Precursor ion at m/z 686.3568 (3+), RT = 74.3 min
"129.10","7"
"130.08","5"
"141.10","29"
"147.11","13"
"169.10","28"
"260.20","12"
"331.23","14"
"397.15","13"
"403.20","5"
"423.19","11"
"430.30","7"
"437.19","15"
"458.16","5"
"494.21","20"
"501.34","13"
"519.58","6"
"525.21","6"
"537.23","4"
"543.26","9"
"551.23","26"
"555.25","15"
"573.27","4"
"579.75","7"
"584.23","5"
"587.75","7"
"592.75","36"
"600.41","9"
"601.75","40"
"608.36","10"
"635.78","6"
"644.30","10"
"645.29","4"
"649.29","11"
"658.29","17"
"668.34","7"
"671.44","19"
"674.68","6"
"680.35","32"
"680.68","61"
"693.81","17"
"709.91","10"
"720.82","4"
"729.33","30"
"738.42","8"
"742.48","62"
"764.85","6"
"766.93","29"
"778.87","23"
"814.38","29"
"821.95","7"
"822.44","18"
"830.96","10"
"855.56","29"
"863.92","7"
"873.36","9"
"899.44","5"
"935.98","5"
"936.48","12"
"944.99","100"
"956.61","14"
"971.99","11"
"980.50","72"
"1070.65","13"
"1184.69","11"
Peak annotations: y1 +K 147.11 | y2 +L 260.20 | y3 +A 331.23 | y4 +V 430.30 | y5 +A 501.34 | y6 +V 600.41 | y7 +A 671.44 | y8 +A 742.48 | y9 +I 855.56 | y10 +T 956.61 | y11 +N 1070.65 | y12 +N 1184.69 | y14(2+) +PH 709.91 | y15(2+) +G 738.42 | y16(2+) +G 766.93 | y17(2+) +Q 830.96 | y18(2+) +C(+125.05) 944.99 | y19(2+) +A 980.50 | b2 +PA 169.10 | b3 +C(+125.05) 397.15 | b4 +Q 525.21 | b8 873.36 | b8(2+) 437.19 | b9(2+) +N 494.21 | b10(2+) +N 551.23 | b11(2+) +T 601.75 | b12(2+) +I 658.29 | b13(2+) +A 693.81 | b14(2+) +A 729.33 | b15(2+) +V 778.87 | b16(2+) +A 814.38 | b17(2+) +V 863.92 | b18(2+) +A 899.44 | y1-18 129.10 | y1-17 130.08 | y17-18(2+) 821.95 | y17-17(2+) 822.44 | y18-18(2+) 935.98 | y18-17(2+) 936.48 | y19-17(2+) 971.99 | b11-18(2+) 592.75 | b12-18(2+) 649.29 | b14-17(2+) 720.82 | a2 141.10 | parent-18(3+) 680.35 | parent-17(3+) 680.68
Candidate: PAC(+125.05)QGGPHNNTIAAVAVALK [99%]
Modifications: N-ethylmaleimide on C3
Elemental formula: C89H145N27O27S
Monoisotopic mass: 2056.0524 Da
Precursor mass error: -1.9 ppm
Matched intensity: 88%
Bond coverage: 18 of 19
Measured neutral mass: 2056.049 Da
Order not fixed by the main ion series: P7-H8

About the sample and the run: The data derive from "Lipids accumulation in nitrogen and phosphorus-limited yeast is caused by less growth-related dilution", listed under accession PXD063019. Species listed for the study: Yarrowia lipolytica and Rhodotorula toruloides. Recorded for this sample: strain: IFO0880; material: cells; method: label-free data-dependent acquisition, Orbitrap Fusion Lumos. Enzyme: trypsin. Fragmentation technique: HCD.